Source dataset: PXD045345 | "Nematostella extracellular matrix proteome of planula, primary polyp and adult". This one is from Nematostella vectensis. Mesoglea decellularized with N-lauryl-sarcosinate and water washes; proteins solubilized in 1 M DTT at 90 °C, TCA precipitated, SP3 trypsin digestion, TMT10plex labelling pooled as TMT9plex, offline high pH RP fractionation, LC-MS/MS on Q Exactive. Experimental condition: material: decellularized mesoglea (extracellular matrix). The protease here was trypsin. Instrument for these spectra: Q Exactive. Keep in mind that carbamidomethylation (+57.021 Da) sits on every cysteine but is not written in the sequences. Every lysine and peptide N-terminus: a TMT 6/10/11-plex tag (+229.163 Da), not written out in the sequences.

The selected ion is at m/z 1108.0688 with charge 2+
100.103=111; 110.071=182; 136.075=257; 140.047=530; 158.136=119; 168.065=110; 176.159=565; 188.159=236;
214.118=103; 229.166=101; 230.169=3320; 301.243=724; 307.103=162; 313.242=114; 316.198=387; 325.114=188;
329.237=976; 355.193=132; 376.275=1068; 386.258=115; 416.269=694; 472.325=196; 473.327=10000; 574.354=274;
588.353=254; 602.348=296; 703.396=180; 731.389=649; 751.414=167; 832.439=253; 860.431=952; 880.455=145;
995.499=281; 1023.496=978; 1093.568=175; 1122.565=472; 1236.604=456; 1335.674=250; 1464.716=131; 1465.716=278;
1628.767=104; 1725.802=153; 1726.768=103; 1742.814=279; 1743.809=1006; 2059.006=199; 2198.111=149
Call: VSWEEYVNVEYDPK [confident]
Calculated monoisotopic mass: 2214.1250 Da | Intensity explained: 82% | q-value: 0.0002 | Protein's organism: Nematostella vectensis | Order taken from the database: none
Peak annotations:
473.327,y2+
230.169,tag ion
376.275,y1+
1023.496,b6+
329.237,b1+
860.431,b5+
301.243,a1+
416.269,b2+
731.389,b4+
1122.565,b7+
1236.604,b8+
602.348,b3+
995.499,a6+
1742.814,b12+
574.354,a3+
136.075,imm. Y
588.353,y3+
832.439,a5+
1335.674,b9+
703.396,a4+
1093.568,y7+
751.414,y4+
880.455,y5+
1464.716,b10+
214.118,int VN